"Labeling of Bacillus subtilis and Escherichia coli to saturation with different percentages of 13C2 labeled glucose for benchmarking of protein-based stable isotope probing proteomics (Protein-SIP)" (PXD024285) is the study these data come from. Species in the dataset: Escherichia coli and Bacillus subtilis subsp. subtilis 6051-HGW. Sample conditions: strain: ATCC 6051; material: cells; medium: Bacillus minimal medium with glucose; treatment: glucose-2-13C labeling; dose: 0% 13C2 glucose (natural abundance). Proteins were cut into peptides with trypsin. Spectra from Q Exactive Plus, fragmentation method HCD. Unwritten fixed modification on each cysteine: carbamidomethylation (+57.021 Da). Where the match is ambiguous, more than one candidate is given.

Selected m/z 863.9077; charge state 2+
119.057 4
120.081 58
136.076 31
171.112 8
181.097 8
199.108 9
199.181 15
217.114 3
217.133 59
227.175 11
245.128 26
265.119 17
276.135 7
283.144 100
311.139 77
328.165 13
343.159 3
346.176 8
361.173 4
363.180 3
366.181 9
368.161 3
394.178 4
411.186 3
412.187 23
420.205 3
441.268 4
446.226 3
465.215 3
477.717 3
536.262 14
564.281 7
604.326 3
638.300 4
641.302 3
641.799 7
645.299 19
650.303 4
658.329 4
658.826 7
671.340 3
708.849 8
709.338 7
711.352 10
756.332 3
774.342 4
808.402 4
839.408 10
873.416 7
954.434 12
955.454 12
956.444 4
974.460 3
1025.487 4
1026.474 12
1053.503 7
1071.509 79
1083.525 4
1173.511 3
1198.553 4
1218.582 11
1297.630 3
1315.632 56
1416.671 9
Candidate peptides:
1. FYTPFPTVEHFQDV	high
Modifications: none
Calculated mass: 1725.8039 Da
Precursor mass error: -1.8 ppm
Intensity explained: 82%
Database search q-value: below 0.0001
Protein: Uncharacterized protein YczJ (yczJ, O31484)
Organism: Bacillus subtilis
Residues whose order the peaks leave open: F1-Y2, H10-F11, Q12-V14
Peak labels: [(120.08, "imm F"), (136.08, "imm Y"), (171.11, "int(TP-CO)"), (181.10, "int(TP-H2O)"), (199.11, "int(TP)"), (217.13, "int(PF-CO)"), (245.13, "int(PF)"), (265.12, "int(YT)"), (276.14, "int(FQ)"), (283.14, "a2"), (311.14, "b2"), (328.17, "int(TPF-H2O)"), (343.16, "y3-H2O"), (346.18, "int(TPF)"), (361.17, "y3"), (366.18, "int(VEH)"), (394.18, "b3-H2O"), (412.19, "b3"), (536.26, "y9++"), (564.28, "int(PTVEH)"), (638.30, "b5-H2O"), (645.30, "y5"), (658.33, "y11++"), (671.34, "int(PFPTVE)"), (708.85, "y12++"), (711.35, "int(PTVEHF)"), (756.33, "y6-H2O"), (774.34, "y6"), (873.42, "y7"), (956.44, "y8-H2O"), (974.46, "y8"), (1053.50, "y9-H2O"), (1071.51, "y9"), (1218.58, "y10"), (1297.63, "y11-H2O"), (1315.63, "y11"), (1416.67, "y12")]